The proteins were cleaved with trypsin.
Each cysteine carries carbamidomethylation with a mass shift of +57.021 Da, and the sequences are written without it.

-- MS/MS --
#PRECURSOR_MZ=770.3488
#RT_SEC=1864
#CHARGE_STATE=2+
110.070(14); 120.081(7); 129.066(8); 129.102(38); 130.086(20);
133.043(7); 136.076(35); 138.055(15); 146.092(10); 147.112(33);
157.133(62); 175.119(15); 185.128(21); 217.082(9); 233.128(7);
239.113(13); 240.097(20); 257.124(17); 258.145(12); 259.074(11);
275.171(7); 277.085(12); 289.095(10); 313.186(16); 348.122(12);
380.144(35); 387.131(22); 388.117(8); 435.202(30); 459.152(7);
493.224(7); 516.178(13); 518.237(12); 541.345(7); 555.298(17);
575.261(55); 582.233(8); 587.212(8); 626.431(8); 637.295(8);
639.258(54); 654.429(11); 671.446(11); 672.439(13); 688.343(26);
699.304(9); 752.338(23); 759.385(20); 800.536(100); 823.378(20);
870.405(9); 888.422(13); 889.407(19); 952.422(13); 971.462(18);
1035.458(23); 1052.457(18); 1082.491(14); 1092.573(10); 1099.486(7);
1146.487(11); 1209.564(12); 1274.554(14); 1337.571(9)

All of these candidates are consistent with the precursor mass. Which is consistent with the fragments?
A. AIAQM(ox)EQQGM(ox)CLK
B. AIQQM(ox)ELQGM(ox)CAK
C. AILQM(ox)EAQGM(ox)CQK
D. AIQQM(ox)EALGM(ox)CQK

Result: D, AIQQM(ox)EALGM(ox)CQK.

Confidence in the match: very strong
Assigned peaks: 129.102 (y1-H2O) | 130.086 (y1-NH3) | 133.043 (immonium C(cam)) | 147.112 (y1) | 157.133 (a2) | 185.128 (b2) | 258.145 (y2-NH3) | 275.171 (y2) | 313.186 (b3) | 348.122 (int(M(ox)EA)) | 435.202 (y3) | 518.237 (y4-CH4SO) | 575.261 (y5-CH4SO) | 582.233 (y4) | 639.258 (y5) | 688.343 (y6-CH4SO) | 752.338 (y6) | 759.385 (y7-CH4SO) | 823.378 (y7) | 888.422 (y8-CH4SO) | 952.422 (y8) | 1035.458 (y9-CH4SO) | 1337.571 (y11-H2O)